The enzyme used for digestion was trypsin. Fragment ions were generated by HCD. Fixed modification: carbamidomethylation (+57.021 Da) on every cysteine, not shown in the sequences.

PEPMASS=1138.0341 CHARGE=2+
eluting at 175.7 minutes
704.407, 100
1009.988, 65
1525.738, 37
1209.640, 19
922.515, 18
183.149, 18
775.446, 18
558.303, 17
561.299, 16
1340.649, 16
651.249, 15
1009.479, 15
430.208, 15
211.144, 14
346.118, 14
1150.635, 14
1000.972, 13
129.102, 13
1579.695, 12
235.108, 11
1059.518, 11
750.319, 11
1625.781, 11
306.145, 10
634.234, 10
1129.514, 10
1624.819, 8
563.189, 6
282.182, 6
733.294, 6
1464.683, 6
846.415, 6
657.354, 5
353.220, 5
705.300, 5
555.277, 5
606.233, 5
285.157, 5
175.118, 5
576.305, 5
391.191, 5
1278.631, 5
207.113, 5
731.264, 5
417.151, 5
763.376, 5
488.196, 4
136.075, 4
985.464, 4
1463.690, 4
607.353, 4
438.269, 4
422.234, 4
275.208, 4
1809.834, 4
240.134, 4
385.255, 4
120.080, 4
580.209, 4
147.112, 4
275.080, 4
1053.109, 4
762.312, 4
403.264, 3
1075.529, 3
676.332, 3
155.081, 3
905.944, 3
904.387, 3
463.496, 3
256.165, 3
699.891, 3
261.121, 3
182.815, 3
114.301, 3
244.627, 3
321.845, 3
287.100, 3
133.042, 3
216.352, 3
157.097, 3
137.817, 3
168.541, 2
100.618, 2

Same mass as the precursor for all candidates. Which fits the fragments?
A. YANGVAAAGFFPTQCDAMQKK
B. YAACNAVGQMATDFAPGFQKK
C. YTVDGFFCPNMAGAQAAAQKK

B, i.e. YAACNAVGQMATDFAPGFQKK. Looking at matched b and y ions, we get 4 for A, 18 for B and 3 for C.

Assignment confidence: 0.99
Explained peaks:
Imm-F: 120.080
y1-H2O: 129.102
Imm-C(cam): 133.042
Imm-Y: 136.075
y1: 147.112
int. PG: 155.081
int. VG: 157.097
a2: 207.113
b2: 235.108
int. CN: 275.080
y2: 275.208
int. NAV: 285.157
b3: 306.145
int. ACN: 346.118
y3-H2O: 385.255
y3: 403.264
int. AACN: 417.151
int. PGFQ: 430.208
int. PGFQK: 558.303
b5-NH3: 563.189
b5: 580.209
y5: 607.353
b6-NH3: 634.234
b6: 651.249
y6: 704.407
b7-NH3: 733.294
b7: 750.319
y14++: 763.376
y7: 775.446
y8: 922.515
y18++: 985.464
precursor-NH3++: 1129.514
y11: 1209.640
y12: 1340.649
y14: 1525.738
y15: 1624.819